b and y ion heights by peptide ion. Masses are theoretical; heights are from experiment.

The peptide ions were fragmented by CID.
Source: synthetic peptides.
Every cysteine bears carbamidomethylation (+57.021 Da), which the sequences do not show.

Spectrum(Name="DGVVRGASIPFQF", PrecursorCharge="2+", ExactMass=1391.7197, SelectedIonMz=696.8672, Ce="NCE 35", peak_mz=[272.12, 294.14, 527.29, 538.27, 614.33, 651.35, 655.35, 738.38, 742.38, 855.47, 1099.59], abundance=[1, 3, 1, 81, 11, 3, 4, 2, 3, 100, 3], annotation=["b3", "y2", "b5", "y4", "b12^2", "y5", "b7", "y6", "b8", "b9", "b11"])

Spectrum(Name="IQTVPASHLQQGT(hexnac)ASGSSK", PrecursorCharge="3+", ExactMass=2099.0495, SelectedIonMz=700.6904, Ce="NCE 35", peak_mz=[242.15, 343.20, 442.27, 465.23, 536.27, 602.33, 630.84, 633.81, 829.90, 879.44, 897.42, 929.96, 947.53, 1025.47, 1075.59], abundance=[9, 4, 4, 1, 1, 2, 1, 23, 33, 14, 1, 100, 2, 1, 1], annotation=["b2", "b3", "b4", "y5", "y6", "b11^2", "b12^2", "y11^2", "y15^2", "y16^2", "y8", "y17^2", "b9", "y9", "b10"])

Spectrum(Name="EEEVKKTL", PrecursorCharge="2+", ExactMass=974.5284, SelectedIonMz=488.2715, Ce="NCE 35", peak_mz=[233.15, 259.09, 294.71, 359.23, 361.24, 372.20, 388.14, 422.72, 423.75, 588.41, 615.30, 717.45, 743.39, 844.44], abundance=[24, 10, 10, 24, 30, 2, 22, 100, 70, 36, 4, 40, 28, 12], annotation=["y2", "b2", "y5^2", "y6^2", "y3", "b6^2", "b3", "b7^2", "y7^2", "y5", "b5", "y6", "b6", "b7"])

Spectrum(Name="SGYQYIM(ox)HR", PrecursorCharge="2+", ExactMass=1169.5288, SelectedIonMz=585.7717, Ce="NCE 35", peak_mz=[175.12, 308.12, 312.18, 432.21, 436.18, 459.21, 513.74, 542.26, 572.30, 599.25, 712.33, 735.36, 859.37, 863.42, 996.42], abundance=[6, 19, 22, 16, 12, 53, 53, 19, 62, 19, 12, 100, 6, 31, 9], annotation=["y1", "b3", "y2", "y6^2", "b4", "y3", "y7^2", "y8^2", "y4", "b5", "b6", "y5", "b7", "y6", "b8"])

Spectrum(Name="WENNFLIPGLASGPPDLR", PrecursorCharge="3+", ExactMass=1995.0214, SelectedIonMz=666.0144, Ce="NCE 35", peak_mz=[288.20, 299.17, 316.13, 430.17, 500.28, 540.30, 544.22, 597.34, 653.38, 654.36, 691.28, 726.91, 741.39, 783.94, 804.37, 812.43, 840.96, 905.48, 917.45, 982.53, 1071.53, 1079.58, 1184.61], abundance=[44, 4, 6, 2, 4, 64, 6, 36, 12, 96, 18, 4, 12, 2, 30, 16, 20, 6, 100, 2, 8, 12, 6], annotation=["y2", "y5^2", "b2", "b3", "y4", "y11^2", "b4", "y5", "y13^2", "y6", "b5", "y14^2", "y7", "y15^2", "b6", "y8", "y16^2", "y17^2", "b7", "y10", "b9", "y11", "b10"])

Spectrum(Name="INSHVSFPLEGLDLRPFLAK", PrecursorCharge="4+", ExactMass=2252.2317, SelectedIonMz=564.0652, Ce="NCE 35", peak_mz=[393.20, 422.77, 441.73, 480.29, 490.29, 498.27, 536.83, 551.29, 575.36, 629.86, 638.33, 647.84, 676.04, 686.40, 705.36, 734.93, 785.39, 808.46, 851.98, 882.45, 995.53], abundance=[2, 47, 13, 2, 100, 6, 1, 1, 1, 32, 3, 2, 19, 26, 9, 50, 25, 3, 4, 1, 2], annotation=["b7^2", "y7^2", "b8^2", "y8^2", "y13^3", "b9^2", "y9^2", "b5", "y5", "y11^2", "b6", "b12^2", "y18^3", "y12^2", "b13^2", "y13^2", "b7", "y14^2", "y15^2", "b8", "b9"])

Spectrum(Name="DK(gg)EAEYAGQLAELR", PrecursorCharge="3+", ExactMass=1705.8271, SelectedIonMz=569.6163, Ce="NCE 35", peak_mz=[175.12, 288.20, 301.19, 344.15, 358.17, 365.22, 393.73, 417.25, 425.68, 429.25, 461.20, 487.21, 488.28, 489.71, 510.78, 553.74, 558.25, 601.37, 610.82, 645.80, 675.34, 687.29, 710.32, 729.43, 766.86, 786.45, 796.41, 850.36, 857.48, 921.39, 978.42, 1106.47], abundance=[2, 9, 5, 1, 4, 5, 7, 34, 7, 6, 18, 5, 100, 34, 9, 40, 12, 47, 64, 31, 5, 15, 11, 7, 7, 16, 2, 10, 3, 9, 3, 6], annotation=["y1", "y2", "y5^2", "b5^2", "b2", "y6^2", "y7^2", "y3", "b6^2", "y8^2", "b7^2", "b3", "y4", "b8^2", "y9^2", "b9^2", "b4", "y5", "y11^2", "b11^2", "y12^2", "b5", "b12^2", "y6", "b13^2", "y7", "y13^2", "b6", "y8", "b7", "b8", "b9"])

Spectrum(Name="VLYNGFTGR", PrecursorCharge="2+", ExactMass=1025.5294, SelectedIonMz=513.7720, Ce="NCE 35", peak_mz=[175.12, 213.16, 232.14, 333.19, 376.22, 407.70, 464.24, 480.26, 490.27, 537.28, 547.29, 651.32, 694.36, 795.40, 814.38, 927.47], abundance=[1, 37, 4, 12, 12, 50, 6, 11, 8, 22, 2, 27, 2, 1, 100, 3], annotation=["y1", "b2", "y2", "y3", "b3", "y7^2", "y8^2", "y4", "b4", "y5", "b5", "y6", "b6", "b7", "y7", "y8"])

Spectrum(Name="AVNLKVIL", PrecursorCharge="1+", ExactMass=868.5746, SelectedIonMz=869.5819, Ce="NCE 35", peak_mz=[285.16, 398.24, 472.35, 526.33, 585.43, 625.40, 699.48, 738.49], abundance=[8, 19, 3, 17, 2, 84, 3, 100], annotation=["b3", "b4", "y4", "b5", "y5", "b6", "y6", "b7"])

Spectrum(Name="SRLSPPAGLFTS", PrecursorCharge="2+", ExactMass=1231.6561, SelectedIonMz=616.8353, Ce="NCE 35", peak_mz=[207.10, 244.14, 354.17, 355.20, 357.22, 440.26, 444.26, 513.79, 524.27, 541.31, 564.31, 573.32, 692.36, 709.40, 766.42, 789.41, 876.45, 879.50, 989.53, 1026.57], abundance=[4, 1, 7, 2, 1, 7, 26, 33, 3, 3, 100, 1, 2, 7, 2, 23, 2, 25, 1, 18], annotation=["y2", "b2", "y3", "b7^2", "b3", "b9^2", "b4", "b10^2", "y5", "b5", "b11^2", "y11^2", "y7", "b7", "b8", "y8", "y9", "b9", "y10", "b10"])

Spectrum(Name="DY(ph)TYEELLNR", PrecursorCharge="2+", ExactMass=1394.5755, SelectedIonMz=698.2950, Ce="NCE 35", peak_mz=[289.16, 359.06, 402.25, 460.11, 468.74, 515.33, 519.27, 623.17, 640.78, 644.37, 752.22, 773.42, 881.26, 936.48, 994.34, 1037.53, 1107.43, 1221.47], abundance=[79, 45, 100, 44, 1, 78, 4, 20, 6, 96, 32, 70, 41, 56, 73, 72, 99, 21], annotation=["y2", "b2", "y3", "b3", "y7^2", "y4", "y8^2", "b4", "y9^2", "y5", "b5", "y6", "b6", "y7", "b7", "y8", "b8", "b9"])

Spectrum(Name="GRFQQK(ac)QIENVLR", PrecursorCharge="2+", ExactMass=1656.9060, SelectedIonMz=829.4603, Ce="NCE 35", peak_mz=[288.20, 361.20, 372.22, 387.27, 394.21, 436.25, 458.24, 489.26, 501.31, 514.79, 521.31, 579.31, 585.34, 617.32, 630.36, 636.33, 649.36, 685.86, 722.90, 742.40, 743.44, 787.42, 800.95, 871.50, 915.48, 1028.56, 1041.61, 1157.61, 1169.66, 1271.65, 1297.72, 1370.72, 1444.79, 1483.80], abundance=[7, 3, 3, 7, 5, 1, 5, 8, 75, 4, 3, 8, 2, 13, 37, 7, 2, 24, 3, 7, 42, 29, 13, 41, 27, 25, 45, 100, 32, 19, 12, 26, 28, 61], annotation=["y2", "b3", "y6^2", "y3", "b6^2", "y7^2", "b7^2", "b4", "y4", "b8^2", "y8^2", "b9^2", "y9^2", "b5", "y5", "b10^2", "y10^2", "b11^2", "y11^2", "b12^2", "y6", "b6", "y12^2", "y7", "b7", "b8", "y8", "b9", "y9", "b10", "y10", "b11", "y11", "b12"])

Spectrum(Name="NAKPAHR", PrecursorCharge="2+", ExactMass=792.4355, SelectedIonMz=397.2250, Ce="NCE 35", peak_mz=[175.12, 186.09, 304.68, 314.18, 340.20, 480.27, 608.36, 619.33], abundance=[7, 4, 23, 2, 4, 100, 9, 6], annotation=["y1", "b2", "y5^2", "b3", "y6^2", "y4", "y5", "b6"])

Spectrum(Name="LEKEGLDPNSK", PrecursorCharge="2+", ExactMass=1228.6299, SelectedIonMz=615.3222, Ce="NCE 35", peak_mz=[234.14, 243.13, 348.19, 371.23, 445.24, 494.26, 500.27, 542.27, 558.78, 560.27, 670.38, 673.35, 730.37, 785.40, 859.42, 987.51, 996.50, 1083.53], abundance=[4, 1, 1, 3, 100, 2, 4, 2, 3, 5, 5, 2, 10, 97, 8, 2, 2, 3], annotation=["y2", "b2", "y3", "b3", "y4", "y9^2", "b4", "b10^2", "y10^2", "y5", "b6", "y6", "y7", "b7", "y8", "y9", "b9", "b10"])